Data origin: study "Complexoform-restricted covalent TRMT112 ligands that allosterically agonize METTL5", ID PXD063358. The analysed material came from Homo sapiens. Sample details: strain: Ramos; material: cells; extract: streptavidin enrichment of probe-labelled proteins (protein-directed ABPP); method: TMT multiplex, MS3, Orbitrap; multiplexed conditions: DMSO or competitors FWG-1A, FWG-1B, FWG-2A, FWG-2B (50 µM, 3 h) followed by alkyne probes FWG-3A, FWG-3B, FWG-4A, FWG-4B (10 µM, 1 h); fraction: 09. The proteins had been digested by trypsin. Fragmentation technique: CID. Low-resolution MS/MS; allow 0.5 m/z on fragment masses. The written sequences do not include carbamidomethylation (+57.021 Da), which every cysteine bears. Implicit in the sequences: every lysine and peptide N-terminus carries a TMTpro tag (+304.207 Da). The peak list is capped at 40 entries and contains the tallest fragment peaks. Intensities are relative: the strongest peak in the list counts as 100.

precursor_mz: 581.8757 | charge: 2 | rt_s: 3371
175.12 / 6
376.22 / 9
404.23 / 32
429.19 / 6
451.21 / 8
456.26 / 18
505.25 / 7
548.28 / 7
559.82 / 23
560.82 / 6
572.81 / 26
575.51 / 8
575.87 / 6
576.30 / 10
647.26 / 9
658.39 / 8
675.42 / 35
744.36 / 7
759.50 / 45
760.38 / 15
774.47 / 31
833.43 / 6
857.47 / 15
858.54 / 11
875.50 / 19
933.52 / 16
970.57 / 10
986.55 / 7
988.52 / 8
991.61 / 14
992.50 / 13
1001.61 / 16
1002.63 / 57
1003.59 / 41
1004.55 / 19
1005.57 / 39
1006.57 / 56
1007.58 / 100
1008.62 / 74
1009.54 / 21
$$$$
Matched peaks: 175.12 is y1; 658.39 is y6; 759.50 is y7; 404.23 is b1; 505.25 is b2; 576.30 is b3; 675.42 is b4; 774.47 is b5; 875.50 is b6; 988.52 is b7; 857.47 is b6-H2O; 970.57 is b7-H2O; 376.22 is a1; 548.28 is a3; 572.81 is p-H2O^2; 760.38 is y7 iso1
Peptide call: VTAVVTLR
Assignment confidence: almost certain, 99%
Lower-ranked matches: none close
Mods: only the fixed ones | Molecular formula: C46[13C]7H96N12[15N]2O14 | Calculated mass: 1161.7406 Da | Matched intensity: 33% | Cleavages seen: 7 of 7 | From protein: Malonate--CoA ligase ACSF3, mitochondrial (ACSF3, Q4G176) | Stretches of unproven order: none